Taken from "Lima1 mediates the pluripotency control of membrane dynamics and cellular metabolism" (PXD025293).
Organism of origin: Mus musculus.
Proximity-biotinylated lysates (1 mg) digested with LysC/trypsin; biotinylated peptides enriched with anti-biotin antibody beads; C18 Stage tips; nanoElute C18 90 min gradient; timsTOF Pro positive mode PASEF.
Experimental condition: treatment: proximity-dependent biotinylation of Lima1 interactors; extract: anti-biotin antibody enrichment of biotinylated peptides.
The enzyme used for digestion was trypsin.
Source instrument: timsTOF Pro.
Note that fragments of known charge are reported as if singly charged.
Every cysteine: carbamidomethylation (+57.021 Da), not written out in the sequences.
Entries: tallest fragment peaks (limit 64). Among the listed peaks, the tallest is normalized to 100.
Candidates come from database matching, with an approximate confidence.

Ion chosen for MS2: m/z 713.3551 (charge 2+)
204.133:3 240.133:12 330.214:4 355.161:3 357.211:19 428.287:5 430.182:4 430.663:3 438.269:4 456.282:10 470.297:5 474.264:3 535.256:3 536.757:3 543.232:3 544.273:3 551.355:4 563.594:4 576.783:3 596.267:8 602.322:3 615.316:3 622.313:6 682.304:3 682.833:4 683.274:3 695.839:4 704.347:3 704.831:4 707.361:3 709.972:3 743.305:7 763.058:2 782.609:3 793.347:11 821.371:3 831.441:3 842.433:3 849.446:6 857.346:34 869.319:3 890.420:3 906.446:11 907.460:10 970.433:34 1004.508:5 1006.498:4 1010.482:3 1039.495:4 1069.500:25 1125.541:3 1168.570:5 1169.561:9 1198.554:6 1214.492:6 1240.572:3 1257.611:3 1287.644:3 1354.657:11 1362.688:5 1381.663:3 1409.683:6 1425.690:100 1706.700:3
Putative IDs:
* GTVVVLNM(ox)M(ox)QSSK	99%
Modified residues: oxidation on M8 and oxidation on M9
Chemical formula: C58H104N16O21S2
Explained intensity: 38%
Backbone bonds with an ion: 6 of 12
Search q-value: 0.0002
Organism: Mus musculus
Precursor neutral mass: 1424.696 Da
Residues whose order the peaks leave open: G1-V3, M9-K13
Peak annotations:
204.133 3 ?
240.133 12 b3-H2O+
330.214 4 ?
355.161 3 ?
357.211 19 b4+
428.287 5 a5+
430.182 4 ?
430.663 3 ?
438.269 4 b5-H2O+
456.282 10 b5+
470.297 5 ?
474.264 3 ?
535.256 3 y9++
536.757 3 ?
543.232 3 ?
544.273 3 ?
551.355 4 b6-H2O+
563.594 4 ?
576.783 3 ?
596.267 8 y5+
602.322 3 ?
615.316 3 ?
622.313 6 ?
682.304 3 ?
682.833 4 ?
683.274 3 ?
695.839 4 ?
704.347 3 p-H2O++
704.831 4 ?
707.361 3 ?
709.972 3 ?
743.305 7 y6+
763.058 2 ?
782.609 3 ?
793.347 11 y7-CH4SO+
821.371 3 ?
831.441 3 ?
842.433 3 ?
849.446 6 ?
857.346 34 y7+
869.319 3 ?
890.420 3 ?
906.446 11 ?
907.460 10 ?
970.433 34 y8+
1004.508 5 ?
1006.498 4 ?
1010.482 3 ?
1039.495 4 ?
1069.500 25 y9+
1125.541 3 ?
1168.570 5 y10+
1169.561 9 ?
1198.554 6 ?
1214.492 6 ?
1240.572 3 ?
1257.611 3 ?
1287.644 3 ?
1354.657 11 ?
1362.688 5 ?
1381.663 3 ?
1409.683 6 ?
1425.690 100 ?
1706.700 3 ?